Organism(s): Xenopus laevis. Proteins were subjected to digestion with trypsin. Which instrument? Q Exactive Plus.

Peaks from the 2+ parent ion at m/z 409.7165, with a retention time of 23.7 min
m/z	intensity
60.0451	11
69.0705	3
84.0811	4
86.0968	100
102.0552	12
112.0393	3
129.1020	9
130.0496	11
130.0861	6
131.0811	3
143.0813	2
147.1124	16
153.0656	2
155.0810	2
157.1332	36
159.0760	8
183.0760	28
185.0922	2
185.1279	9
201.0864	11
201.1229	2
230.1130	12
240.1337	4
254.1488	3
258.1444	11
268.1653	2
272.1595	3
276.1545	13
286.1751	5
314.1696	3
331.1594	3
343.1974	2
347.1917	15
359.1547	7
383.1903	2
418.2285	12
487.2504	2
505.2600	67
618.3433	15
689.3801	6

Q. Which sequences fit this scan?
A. (+42.01)-SAISAAEK
Match confidence: 99%

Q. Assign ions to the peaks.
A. {"immonium S": 60.0451, "immonium K-NH3": 84.0811, "immonium L/I": 86.0968, "a1": 102.0552, "y1-H2O": 129.1020, "b1": 130.0496, "y1-NH3": 130.0861, "SA-CO internal": 131.0811, "AA internal": 143.0813, "y1": 147.1124, "AI-CO internal": 157.1332, "SA internal": 159.0760, "b2-H2O": 183.0760, "AI internal": 185.1279, "b2": 201.0864, "IS internal": 201.1229, "SAA internal": 230.1130, "AIS-H2O internal": 254.1488, "y2-H2O": 258.1444, "AIS internal": 272.1595, "y2": 276.1545, "a3": 286.1751, "b3": 314.1696, "AISA internal": 343.1974, "y3": 347.1917, "SAAE internal": 359.1547, "b4-H2O": 383.1903, "y4": 418.2285, "y5-H2O": 487.2504, "y5": 505.2600, "y6": 618.3433, "y7": 689.3801}

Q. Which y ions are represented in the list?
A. y1, y2, y3, y4, y5, y6 and y7.